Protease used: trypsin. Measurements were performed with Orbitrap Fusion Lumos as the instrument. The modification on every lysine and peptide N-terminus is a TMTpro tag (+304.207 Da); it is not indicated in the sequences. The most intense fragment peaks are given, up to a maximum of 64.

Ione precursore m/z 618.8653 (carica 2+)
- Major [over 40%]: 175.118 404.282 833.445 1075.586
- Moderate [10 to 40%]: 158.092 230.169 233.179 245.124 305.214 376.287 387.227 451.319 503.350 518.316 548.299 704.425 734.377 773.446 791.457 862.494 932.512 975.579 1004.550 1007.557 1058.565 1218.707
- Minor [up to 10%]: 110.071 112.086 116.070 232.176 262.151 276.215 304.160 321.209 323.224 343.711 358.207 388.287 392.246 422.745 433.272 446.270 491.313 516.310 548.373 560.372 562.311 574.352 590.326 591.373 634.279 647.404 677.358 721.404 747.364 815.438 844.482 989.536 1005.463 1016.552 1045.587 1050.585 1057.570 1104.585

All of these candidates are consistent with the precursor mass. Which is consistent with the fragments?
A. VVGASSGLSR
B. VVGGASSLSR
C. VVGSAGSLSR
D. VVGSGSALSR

Best fit: D
Matching b and y ions: 10 for A, 10 for B, 12 for C and 15 for D.

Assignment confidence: confident
Matched peaks:
  175.118 y1
  262.151 y2
  446.270 y4
  590.326 y6
  677.358 y7
  734.377 y8
  833.445 y9
  404.282 b1
  503.350 b2
  560.372 b3
  647.404 b4
  704.425 b5
  791.457 b6
  862.494 b7
  975.579 b8
  158.092 y1-NH3
  245.124 y2-NH3
  358.207 y3-NH3
  815.438 y9-H2O
  773.446 b6-H2O
  844.482 b7-H2O
  376.287 a1
  112.086 imm(R-NH3)
  305.214 tag ion